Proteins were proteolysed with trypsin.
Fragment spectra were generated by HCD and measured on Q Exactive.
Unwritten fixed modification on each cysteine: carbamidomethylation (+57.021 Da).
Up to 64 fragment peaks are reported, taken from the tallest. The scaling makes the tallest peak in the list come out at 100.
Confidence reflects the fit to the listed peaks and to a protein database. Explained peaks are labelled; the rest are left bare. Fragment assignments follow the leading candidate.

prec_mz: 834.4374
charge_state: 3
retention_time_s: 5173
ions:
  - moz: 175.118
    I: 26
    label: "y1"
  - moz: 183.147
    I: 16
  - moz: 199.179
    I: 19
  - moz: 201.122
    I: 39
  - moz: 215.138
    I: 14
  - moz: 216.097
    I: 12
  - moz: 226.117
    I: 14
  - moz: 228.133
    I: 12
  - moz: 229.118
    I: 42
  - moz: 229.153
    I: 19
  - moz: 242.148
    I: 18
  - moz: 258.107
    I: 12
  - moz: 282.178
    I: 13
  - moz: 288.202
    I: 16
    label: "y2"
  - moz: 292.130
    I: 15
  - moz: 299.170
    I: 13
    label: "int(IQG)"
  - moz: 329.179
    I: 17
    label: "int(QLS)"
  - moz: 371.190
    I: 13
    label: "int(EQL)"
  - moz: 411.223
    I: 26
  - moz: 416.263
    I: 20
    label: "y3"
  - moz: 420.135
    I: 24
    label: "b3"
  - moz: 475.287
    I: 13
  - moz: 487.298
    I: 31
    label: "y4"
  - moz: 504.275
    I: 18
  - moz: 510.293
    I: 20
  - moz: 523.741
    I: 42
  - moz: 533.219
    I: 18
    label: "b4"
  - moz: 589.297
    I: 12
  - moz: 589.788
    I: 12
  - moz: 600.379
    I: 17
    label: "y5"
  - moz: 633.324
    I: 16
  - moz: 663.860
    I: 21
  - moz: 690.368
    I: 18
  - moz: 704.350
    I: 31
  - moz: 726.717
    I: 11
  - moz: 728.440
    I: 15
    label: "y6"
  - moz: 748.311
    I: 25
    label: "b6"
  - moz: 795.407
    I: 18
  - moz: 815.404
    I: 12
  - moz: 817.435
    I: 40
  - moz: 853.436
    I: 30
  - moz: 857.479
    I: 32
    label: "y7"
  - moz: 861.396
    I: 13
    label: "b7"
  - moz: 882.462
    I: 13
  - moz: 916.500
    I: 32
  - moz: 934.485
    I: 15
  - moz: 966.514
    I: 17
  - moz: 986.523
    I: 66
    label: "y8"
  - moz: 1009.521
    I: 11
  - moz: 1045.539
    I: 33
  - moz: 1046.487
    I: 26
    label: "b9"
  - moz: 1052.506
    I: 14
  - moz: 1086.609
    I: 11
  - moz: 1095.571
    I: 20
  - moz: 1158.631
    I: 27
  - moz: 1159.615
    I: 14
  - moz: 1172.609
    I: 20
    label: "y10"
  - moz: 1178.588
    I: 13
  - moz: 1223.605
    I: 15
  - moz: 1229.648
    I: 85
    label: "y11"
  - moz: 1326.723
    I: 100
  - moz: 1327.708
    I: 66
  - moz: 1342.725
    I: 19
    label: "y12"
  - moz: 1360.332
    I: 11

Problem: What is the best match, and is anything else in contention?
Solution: CMQLSQIQGLIGSVEEQLAQLR (very high)

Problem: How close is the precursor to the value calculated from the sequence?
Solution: Taking 834.4332 as the calculated m/z, the error equals +5.0 ppm.

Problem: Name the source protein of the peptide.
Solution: Keratin, type I cytoskeletal 16 (KRT16, P08779), residues 369 to 390.